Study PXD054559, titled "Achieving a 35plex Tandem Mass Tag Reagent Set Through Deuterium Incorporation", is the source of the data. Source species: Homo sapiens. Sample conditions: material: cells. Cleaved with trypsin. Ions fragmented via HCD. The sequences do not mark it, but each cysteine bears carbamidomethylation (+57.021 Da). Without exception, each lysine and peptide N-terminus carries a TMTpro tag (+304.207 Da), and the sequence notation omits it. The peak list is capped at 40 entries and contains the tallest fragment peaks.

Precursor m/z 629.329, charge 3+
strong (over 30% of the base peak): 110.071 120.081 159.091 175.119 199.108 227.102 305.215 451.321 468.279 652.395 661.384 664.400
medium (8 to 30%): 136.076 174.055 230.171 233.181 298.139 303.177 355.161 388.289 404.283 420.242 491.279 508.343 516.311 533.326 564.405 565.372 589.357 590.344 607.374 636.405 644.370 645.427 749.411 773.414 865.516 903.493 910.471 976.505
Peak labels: 175.12 y1 +R, 303.18 y2 +Q, 644.37 y5 +VLE, 773.41 y6 +E, 910.47 y7 +H, 420.24 b1 +D, 533.33 b2 +L, 661.38 b3 +Q, 976.51 b5 +WE, 110.07 immonium H, 159.09 immonium W, 305.22 intact tag
Leading candidate: DLQWEHEVLEQR
Confidence: very strong, 99%
Other candidates: n/a
Modifications: only the fixed ones | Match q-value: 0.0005 | Protein match: Dynein regulatory complex subunit 4 (GAS8, O95995) | Taxon: Homo sapiens | Precursor neutral mass: 1884.965 Da | Stretches of unproven order: W4-E5, V8-E10